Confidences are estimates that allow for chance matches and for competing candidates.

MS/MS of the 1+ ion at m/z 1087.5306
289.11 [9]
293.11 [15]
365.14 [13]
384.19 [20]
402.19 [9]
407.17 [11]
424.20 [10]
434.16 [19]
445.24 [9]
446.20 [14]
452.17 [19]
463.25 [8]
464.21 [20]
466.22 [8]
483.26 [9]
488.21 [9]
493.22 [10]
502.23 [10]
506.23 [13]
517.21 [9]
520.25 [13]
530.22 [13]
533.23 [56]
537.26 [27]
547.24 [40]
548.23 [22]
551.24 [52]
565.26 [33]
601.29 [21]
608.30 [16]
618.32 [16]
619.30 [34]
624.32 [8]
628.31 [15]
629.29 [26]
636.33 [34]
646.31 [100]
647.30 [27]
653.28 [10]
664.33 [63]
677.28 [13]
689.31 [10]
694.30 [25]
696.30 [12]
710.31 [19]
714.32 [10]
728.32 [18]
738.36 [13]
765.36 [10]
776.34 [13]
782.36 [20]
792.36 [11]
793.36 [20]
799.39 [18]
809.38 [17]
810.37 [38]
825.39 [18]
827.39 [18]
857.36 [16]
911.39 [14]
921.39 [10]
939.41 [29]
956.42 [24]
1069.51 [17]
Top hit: VYSNSIYEL
Match confidence: high
Theoretical neutral mass: 1086.5233 Da
Precursor error: -0.0 ppm
Intensity explained: 51%
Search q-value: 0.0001
Organism: Homo sapiens
Precursor neutral mass: 1086.523 Da
Order not shown by the fragments: V1-Y2
Assigned peaks:
- y3, 424.20
- y5, 624.32
- y6, 738.36
- y7, 825.39
- b4, 464.21
- b5, 551.24
- b6, 664.33
- b7, 827.39
- b8, 956.42
- b4-H2O, 446.20
- b5-H2O, 533.23
- b6-H2O, 646.31
- b6-NH3, 647.30
- b7-H2O, 809.38
- b7-NH3, 810.37
- b8-NH3, 939.41
- a6, 636.33
- a7, 799.39
- p-H2O, 1069.51
- internal-SNS, 289.11
- internal-YE, 293.11
- internal-YSN, 365.14
- internal-SNSI, 402.19
- internal-YSNS, 452.17
- internal-SIYE, 493.22

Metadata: Species: Homo sapiens. The workflow contained no protease digestion step. Measurements were performed with Bruker Daltonics timsTOF series as the instrument.